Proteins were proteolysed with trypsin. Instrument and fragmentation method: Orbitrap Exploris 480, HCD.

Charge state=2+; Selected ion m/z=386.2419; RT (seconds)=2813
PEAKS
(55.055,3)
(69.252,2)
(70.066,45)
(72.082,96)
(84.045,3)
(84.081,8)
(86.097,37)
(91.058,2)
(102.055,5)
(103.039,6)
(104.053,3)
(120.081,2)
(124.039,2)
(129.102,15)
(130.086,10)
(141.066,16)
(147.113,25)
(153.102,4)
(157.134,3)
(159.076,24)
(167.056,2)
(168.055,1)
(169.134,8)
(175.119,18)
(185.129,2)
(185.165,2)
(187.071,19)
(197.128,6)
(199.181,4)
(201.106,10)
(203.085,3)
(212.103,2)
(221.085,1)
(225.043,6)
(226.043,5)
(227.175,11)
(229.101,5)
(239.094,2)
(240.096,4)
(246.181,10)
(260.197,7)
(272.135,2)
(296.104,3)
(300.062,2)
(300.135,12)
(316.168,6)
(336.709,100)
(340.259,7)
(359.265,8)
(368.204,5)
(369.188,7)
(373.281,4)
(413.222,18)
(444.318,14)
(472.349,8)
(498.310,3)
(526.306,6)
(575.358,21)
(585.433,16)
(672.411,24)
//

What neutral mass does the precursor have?
From (m/z − 1.00728) × 2 we get 770.469 Da.

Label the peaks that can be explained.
[(147.11, "y1"), (260.20, "y2"), (373.28, "y3"), (444.32, "y4"), (575.36, "y5"), (672.41, "y6"), (336.71, "y6(2+)"), (197.13, "b2"), (129.10, "y1-18"), (130.09, "y1-17"), (169.13, "a2"), (157.13, "int(AL-28)"), (185.13, "int(AL)"), (199.18, "int(LL-28)"), (201.11, "int(PM-28)"), (203.09, "int(MA)"), (227.18, "int(LL)"), (229.10, "int(PM)"), (300.14, "int(PMA)"), (316.17, "int(MAL)"), (413.22, "int(PMAL)"), (526.31, "int(PMALL)"), (70.07, "P immonium"), (72.08, "V immonium"), (84.08, "K-17 immonium"), (86.10, "L/I immonium"), (104.05, "M immonium")]

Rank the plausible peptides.
VPMALLK
Assignment confidence: 99%

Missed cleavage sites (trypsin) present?
It has none.